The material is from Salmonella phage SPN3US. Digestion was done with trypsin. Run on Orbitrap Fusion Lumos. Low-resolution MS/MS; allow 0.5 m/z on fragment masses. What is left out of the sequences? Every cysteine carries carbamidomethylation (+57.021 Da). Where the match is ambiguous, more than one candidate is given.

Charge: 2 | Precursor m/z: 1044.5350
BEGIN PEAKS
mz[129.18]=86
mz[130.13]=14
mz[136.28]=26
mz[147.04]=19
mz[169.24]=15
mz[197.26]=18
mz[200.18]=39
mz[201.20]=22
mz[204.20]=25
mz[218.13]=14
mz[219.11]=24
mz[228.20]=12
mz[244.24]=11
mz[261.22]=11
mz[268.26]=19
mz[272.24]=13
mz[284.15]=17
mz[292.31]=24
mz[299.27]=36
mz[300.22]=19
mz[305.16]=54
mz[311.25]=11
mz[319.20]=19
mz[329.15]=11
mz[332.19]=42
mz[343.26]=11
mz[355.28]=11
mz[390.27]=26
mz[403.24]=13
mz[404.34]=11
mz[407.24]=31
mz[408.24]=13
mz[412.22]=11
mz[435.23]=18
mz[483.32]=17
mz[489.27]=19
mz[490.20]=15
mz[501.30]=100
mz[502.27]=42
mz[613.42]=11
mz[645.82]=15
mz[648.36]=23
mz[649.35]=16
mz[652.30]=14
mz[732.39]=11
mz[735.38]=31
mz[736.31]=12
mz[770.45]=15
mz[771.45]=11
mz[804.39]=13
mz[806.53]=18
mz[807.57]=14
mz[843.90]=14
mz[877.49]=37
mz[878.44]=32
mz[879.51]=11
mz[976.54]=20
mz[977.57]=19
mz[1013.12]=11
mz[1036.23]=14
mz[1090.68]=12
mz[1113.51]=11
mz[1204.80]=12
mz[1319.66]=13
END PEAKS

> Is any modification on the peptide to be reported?
No, there is none to report.

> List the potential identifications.
YKDYTVNDLVAASFPVSAK - high

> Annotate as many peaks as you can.
- 129.18: y1-H2O
- 147.04: y1
- 200.18: y2-H2O
- 218.13: y2
- 292.31: b2
- 305.16: y3
- 407.24: b3
- 483.32: y5-H2O
- 501.30: y5
- 502.27: y5 isotope
- 648.36: y6
- 735.38: y7
- 736.31: y7 isotope
- 770.45: b6
- 806.53: y8
- 877.49: y9
- 976.54: y10
- 1204.80: y12

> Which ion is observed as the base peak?
m/z 501.30 is y5: the last 5 residues (PVSAK), charge 1+.

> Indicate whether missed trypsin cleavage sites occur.
1; cleavage was missed after K2.